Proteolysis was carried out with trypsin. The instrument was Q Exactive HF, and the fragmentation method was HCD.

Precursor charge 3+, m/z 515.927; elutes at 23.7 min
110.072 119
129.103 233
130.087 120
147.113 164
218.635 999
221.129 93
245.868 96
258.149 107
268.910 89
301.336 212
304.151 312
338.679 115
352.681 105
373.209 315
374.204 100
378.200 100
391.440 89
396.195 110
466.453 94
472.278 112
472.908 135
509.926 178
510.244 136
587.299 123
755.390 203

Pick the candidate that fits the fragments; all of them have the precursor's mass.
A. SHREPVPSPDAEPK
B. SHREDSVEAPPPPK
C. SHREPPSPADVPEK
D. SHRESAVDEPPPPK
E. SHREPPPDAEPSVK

Which one? C, SHREPPSPADVPEK. Totals of matched b and y ions: 4 for A, 2 for B, 10 for C, 2 for D and 4 for E.

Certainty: almost certain
Peaks accounted for: H immonium at 110.07, y1-H2O at 129.10, y1-NH3 at 130.09, y1 at 147.11, y2-H2O at 258.15, b5++ at 304.15, b6++ at 352.68, y3 at 373.21, y7++ at 378.20, b7++ at 396.20, y4 at 472.28, p-H2O+++ at 509.93, b4 at 510.24, y5 at 587.30, y7 at 755.39